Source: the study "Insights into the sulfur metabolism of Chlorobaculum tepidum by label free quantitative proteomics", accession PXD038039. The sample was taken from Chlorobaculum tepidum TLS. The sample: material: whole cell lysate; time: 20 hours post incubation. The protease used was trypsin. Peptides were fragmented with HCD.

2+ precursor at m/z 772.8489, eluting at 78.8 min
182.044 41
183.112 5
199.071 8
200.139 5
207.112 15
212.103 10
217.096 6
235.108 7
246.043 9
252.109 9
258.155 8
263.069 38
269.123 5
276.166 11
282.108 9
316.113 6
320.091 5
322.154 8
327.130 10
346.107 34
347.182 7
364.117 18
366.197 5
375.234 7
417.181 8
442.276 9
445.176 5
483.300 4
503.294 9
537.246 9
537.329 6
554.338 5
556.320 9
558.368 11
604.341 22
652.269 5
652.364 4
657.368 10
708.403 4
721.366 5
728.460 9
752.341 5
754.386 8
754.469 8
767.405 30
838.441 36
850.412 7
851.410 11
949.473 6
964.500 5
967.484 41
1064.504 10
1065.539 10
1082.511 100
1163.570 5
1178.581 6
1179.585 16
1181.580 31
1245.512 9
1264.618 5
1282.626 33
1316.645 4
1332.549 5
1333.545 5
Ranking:
  DM[Oxidation]TVDEAYTQVTR (high, 99%)
Elemental formula: C63H101N17O26S
Theoretical neutral mass: 1543.6824 Da
Error: +0.5 ppm
Explained intensity: 59%
Bonds covered: 10 of 12
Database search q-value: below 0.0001
Protein: Phospholipase C/D domain-containing protein (CT0571, Q8KEW1)
Neutral mass: 1543.683 Da
Order not shown by the fragments: D1-M2, T12-R13
Identified fragments:
199.071	b2-CH4SO
207.112	internal AY-CO
235.108	internal AY
258.155	y2-H2O
263.069	b2
276.166	y2
316.113	internal DEA
346.107	b3-H2O
364.117	b3
375.234	y3
445.176	b4-H2O
503.294	y4
604.341	y5
767.405	y6
838.441	y7
949.473	y8-H2O
967.484	y8
1064.504	y9-H2O
1082.511	y9
1163.570	y10-H2O
1181.580	y10
1264.618	y11-H2O
1282.626	y11